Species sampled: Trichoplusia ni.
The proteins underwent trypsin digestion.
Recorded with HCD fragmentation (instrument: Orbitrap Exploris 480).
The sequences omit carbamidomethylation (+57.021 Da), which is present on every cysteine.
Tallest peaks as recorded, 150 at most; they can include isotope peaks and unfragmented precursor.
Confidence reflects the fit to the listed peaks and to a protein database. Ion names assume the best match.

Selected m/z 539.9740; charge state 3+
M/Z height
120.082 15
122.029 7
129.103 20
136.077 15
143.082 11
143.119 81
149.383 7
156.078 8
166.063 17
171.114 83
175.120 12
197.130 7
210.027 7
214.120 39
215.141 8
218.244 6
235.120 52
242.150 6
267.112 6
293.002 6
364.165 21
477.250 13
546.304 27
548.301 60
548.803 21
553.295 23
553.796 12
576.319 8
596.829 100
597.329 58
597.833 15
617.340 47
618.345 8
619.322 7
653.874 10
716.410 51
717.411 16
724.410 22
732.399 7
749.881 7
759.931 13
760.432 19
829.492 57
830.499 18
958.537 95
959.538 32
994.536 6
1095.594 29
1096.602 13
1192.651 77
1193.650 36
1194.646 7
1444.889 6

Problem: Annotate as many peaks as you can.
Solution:
175.120,y1 +R
546.304,y5
617.340,y6 +A
716.410,y7 +V
829.492,y8 +L
958.537,y9 +E
1095.594,y10 +H
548.301,y10^2
1192.651,y11 +P
596.829,y11^2
724.410,y14^2 +AAL
759.931,y15^2 +A
171.114,b2 +VA
242.150,b3 +A
143.119,a2
143.082,int. AA
214.120,int. NV
235.120,int. PH
267.112,int. HE
364.165,int. PHE
477.250,int. LPHE
576.319,int. PHELV
548.803,y10^2 isotope
597.329,y11^2 isotope
597.833,y11^2 2nd isotope
618.345,y6 isotope
717.411,y7 isotope
760.432,y15^2 isotope
830.499,y8 isotope
959.538,y9 isotope
1096.602,y10 isotope
1193.650,y11 isotope
1194.646,y11 2nd isotope

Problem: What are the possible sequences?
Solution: VAAALPHELVAGNVTR
Estimated probability: 0.99